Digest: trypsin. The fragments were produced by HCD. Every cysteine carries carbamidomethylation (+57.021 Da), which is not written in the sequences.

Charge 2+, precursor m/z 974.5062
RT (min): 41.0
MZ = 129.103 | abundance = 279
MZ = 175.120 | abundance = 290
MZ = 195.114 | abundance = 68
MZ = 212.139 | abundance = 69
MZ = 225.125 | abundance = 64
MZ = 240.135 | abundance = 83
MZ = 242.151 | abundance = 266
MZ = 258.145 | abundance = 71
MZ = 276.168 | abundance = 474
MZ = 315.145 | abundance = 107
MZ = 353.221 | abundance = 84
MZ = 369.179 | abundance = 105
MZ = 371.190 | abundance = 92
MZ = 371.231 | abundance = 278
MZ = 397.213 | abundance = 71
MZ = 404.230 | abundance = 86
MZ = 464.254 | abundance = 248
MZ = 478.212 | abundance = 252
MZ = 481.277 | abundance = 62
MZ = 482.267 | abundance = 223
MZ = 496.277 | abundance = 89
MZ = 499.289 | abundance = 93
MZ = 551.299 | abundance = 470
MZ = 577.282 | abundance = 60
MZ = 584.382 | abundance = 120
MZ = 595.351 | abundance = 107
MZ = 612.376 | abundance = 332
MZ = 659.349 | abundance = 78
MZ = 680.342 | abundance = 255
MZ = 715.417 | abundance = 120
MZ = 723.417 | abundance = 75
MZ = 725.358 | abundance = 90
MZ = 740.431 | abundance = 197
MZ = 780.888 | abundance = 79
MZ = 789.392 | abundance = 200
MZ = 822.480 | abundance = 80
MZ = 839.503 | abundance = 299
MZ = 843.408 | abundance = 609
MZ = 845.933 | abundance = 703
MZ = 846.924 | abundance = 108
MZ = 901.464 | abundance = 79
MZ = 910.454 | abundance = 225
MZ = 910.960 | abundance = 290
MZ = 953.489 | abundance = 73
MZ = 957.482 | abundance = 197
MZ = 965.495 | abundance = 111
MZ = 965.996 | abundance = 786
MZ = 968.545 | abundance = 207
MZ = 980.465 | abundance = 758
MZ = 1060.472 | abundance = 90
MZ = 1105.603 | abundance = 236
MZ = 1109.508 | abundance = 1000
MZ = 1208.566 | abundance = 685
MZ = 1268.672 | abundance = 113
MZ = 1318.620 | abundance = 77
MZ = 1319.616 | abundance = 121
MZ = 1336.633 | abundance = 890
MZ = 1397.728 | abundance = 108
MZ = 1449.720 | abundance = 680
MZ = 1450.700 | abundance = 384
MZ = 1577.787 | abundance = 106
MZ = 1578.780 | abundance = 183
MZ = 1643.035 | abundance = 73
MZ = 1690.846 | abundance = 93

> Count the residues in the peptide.
A total of 15 residues.

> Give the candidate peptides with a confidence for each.
KELQIQVEHYEFQTR - 99%

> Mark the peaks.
[(175.120, "y(1)"), (240.135, "b(2)-H2O"), (242.151, "LQ internal"), (258.145, "b(2)"), (276.168, "y(2)"), (353.221, "b(3)-H2O"), (371.231, "b(3)"), (404.230, "y(3)"), (481.277, "b(4)-H2O"), (482.267, "b(4)-NH3"), (499.289, "b(4)"), (551.299, "y(4)"), (584.382, "a(5)"), (595.351, "b(5)-NH3"), (612.376, "b(5)"), (680.342, "y(5)"), (723.417, "b(6)-NH3"), (725.358, "y(11)(2+)"), (740.431, "b(6)"), (780.888, "y(12)-NH3(2+)"), (789.392, "y(12)(2+)"), (822.480, "b(7)-NH3"), (839.503, "b(7)"), (843.408, "y(6)"), (845.933, "y(13)(2+)"), (901.464, "y(14)-H2O(2+)"), (910.454, "y(14)(2+)"), (910.960, "y(14)(2+) iso1"), (965.495, "prec-H2O(2+)"), (965.996, "prec-NH3(2+)"), (968.545, "b(8)"), (980.465, "y(7)"), (1105.603, "b(9)"), (1109.508, "y(8)"), (1208.566, "y(9)"), (1268.672, "b(10)"), (1318.620, "y(10)-H2O"), (1319.616, "y(10)-NH3"), (1336.633, "y(10)"), (1397.728, "b(11)"), (1449.720, "y(11)"), (1577.787, "y(12)"), (1578.780, "y(12) iso1"), (1690.846, "y(13)")]

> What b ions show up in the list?
b2, b3, b4, b5, b6, b7, b8, b9, b10 and b11.

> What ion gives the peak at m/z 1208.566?
Peak m/z 1208.566 -> y(9): the last 9 residues (VEHYEFQTR), charge 1+.